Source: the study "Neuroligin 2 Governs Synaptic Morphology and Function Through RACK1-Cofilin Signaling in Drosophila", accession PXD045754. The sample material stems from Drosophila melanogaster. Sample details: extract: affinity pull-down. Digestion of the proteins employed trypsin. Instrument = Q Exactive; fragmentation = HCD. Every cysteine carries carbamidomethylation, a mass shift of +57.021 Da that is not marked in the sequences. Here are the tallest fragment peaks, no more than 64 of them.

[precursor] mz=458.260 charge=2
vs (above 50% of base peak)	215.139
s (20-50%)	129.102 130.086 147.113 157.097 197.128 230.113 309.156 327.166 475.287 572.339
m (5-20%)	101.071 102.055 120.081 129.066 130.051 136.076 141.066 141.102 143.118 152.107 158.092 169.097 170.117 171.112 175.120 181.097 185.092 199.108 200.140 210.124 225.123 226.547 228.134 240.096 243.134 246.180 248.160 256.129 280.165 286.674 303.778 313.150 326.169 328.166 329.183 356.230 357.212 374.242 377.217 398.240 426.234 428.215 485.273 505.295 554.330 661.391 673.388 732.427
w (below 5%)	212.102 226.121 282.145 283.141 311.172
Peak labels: 147.11 is y1 +K | 246.18 is y2 +V | 374.24 is y3 +Q | 475.29 is y4 +T | 572.34 is y5 +P | 286.67 is y5²⁺ | 673.39 is y6 +T | 243.13 is b2 +EL | 129.10 is y1-H2O | 130.09 is y1-NH3 | 356.23 is y3-H2O | 357.21 is y3-NH3 | 554.33 is y5-H2O | 225.12 is b2-H2O | 326.17 is b3-H2O | 102.06 is a1 | 215.14 is a2 | 309.16 is PTQ-H2O internal | 311.17 is TQV-H2O internal | 327.17 is PTQ internal | 329.18 is TQV internal | 426.23 is PTQV internal | 428.22 is TPTQ internal | 101.07 is immonium Q
Rank 1: ELTPTQVK
Confidence in the match: very strong
Modified residues: none
Share of listed intensity explained: 58%
Bonds covered: 6 of 7
Neutral mass: 914.505 Da